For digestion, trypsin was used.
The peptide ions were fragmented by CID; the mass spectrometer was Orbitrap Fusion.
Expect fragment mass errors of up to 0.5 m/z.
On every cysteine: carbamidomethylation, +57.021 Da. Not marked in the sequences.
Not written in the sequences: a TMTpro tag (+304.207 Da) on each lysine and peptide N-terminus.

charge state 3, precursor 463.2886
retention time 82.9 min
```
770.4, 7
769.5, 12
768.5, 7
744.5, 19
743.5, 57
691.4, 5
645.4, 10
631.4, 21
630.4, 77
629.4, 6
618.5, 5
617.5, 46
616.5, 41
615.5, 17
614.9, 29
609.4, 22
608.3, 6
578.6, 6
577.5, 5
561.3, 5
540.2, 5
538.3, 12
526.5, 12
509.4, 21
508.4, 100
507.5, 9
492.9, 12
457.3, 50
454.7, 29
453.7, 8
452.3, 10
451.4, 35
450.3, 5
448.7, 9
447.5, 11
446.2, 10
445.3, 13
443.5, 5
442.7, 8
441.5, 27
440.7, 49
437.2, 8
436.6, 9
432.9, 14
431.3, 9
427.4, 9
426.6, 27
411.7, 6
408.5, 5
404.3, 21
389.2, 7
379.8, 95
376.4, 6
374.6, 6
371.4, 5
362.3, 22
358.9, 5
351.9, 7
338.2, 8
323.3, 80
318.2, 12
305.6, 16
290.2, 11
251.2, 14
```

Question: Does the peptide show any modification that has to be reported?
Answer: Nope.

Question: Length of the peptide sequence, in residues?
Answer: Residues: 7.

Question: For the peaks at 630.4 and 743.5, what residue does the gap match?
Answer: Gap of 113.1 observed, consistent with residue mass 113.1 for leucine or isoleucine (L/I).

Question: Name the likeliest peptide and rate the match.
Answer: VPELHGK
P(correct): 0.98

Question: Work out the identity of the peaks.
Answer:
a1+ 376.4
y4++ 379.8
b1+ 404.3
b5++ 440.7
y1+ 451.4
y1+ iso1 452.3
precursor-H2O+++ 457.3
y6++ 492.9
y2+ 508.4
y2+ iso1 509.4
b3+ 630.4
b3+ iso1 631.4
y3+ 645.4
b4+ 743.5
b4+ iso1 744.5

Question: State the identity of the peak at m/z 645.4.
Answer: The peak at m/z 645.4 belongs to y3+, i.e. the last 3 residues (HGK), charge 1+.

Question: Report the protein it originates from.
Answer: Embigin (EMB, Q6PCB8), residues 158 to 164.

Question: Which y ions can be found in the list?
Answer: y1, y2, y3, y4 and y6.